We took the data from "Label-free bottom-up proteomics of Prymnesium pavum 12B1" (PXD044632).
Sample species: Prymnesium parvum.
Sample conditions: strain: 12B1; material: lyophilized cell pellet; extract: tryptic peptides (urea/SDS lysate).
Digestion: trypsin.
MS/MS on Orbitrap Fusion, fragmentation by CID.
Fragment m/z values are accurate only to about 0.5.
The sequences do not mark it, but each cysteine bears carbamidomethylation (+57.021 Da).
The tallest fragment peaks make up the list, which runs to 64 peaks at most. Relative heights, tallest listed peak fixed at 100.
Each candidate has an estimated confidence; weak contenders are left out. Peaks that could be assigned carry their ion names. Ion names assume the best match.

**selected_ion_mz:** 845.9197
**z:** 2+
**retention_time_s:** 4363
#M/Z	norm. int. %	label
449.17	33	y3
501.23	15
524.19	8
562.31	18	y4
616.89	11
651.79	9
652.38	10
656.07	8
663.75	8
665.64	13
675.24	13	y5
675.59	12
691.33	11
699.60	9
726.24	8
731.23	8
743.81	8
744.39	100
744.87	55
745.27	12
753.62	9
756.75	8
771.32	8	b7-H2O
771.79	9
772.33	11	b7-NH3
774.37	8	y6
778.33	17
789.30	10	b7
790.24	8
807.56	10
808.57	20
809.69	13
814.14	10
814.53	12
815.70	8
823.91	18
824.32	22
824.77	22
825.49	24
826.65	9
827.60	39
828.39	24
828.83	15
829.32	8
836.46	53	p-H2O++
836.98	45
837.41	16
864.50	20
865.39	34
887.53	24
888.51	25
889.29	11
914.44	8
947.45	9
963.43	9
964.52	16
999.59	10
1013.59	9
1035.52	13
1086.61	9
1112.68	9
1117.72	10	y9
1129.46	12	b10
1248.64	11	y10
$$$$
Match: QSVQMNTQVLINCR
How sure: 99%
Other contenders: none
PTMs: only the fixed ones
Formula: C68H119N23O23S2
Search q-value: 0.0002
Protein match: Small nuclear ribonucleoprotein Sm D2 (AB1Y20_012174, A0AB34IMQ6)
Protein positions: 32-45
Taxon: Prymnesium parvum
Order not fixed by the main ion series: Q1-Q4, N6-T7, N12-R14